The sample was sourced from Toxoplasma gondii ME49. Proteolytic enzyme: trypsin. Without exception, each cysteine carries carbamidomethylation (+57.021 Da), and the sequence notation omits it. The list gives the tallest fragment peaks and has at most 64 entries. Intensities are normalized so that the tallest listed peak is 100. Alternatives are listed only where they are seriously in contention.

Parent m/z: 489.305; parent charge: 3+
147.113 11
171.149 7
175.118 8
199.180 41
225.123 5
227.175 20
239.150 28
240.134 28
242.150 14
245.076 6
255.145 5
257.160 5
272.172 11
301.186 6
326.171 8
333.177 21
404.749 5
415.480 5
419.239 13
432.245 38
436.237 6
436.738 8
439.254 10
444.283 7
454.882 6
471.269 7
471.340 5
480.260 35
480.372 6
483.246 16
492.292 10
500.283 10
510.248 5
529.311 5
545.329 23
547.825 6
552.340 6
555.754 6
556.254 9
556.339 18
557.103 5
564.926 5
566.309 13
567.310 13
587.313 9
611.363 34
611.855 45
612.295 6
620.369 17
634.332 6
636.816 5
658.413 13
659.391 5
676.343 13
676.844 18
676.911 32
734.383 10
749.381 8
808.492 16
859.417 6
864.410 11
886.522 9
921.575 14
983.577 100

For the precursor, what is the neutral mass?
1464.893 Da, which is the difference m/z − 1.00728 multiplied by 3.

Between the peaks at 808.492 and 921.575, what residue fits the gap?
They sit 113.083 apart, and that matches leucine or isoleucine (L/I) (residue mass 113.084).

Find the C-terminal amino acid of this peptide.
It is lysine (K).

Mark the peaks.
* 147.113 = y1 +K
* 333.177 = y3 +GE
* 432.245 = y4 +V
* 545.329 = y5 +I
* 658.413 = y6 +I
* 886.522 = y8 +VE
* 983.577 = y9 +P
* 492.292 = y9++
* 556.339 = y10++ +K
* 620.369 = y11++ +Q
* 676.911 = y12++ +L
* 227.175 = b2 +IL
* 808.492 = b7
* 404.749 = b7++
* 921.575 = b8 +I
* 547.825 = y10-NH3++
* 611.363 = y11-H2O++
* 611.855 = y11-NH3++
* 199.180 = a2
* 242.150 = internal LQ
* 257.160 = internal QK
* 326.171 = internal PVE
* 439.254 = internal PVEI
* 552.340 = internal PVEII

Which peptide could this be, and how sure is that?
ILQKPVEIIVGEK (almost certain)

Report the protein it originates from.
RNA helicase (TGME49_221660, S8GJH3), residues 1217 to 1229.

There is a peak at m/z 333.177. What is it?
m/z 333.177 is y3: the last 3 residues (GEK), charge 1+.

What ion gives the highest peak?
For m/z 983.577, the assignment is y9: the last 9 residues (PVEIIVGEK), charge 1+.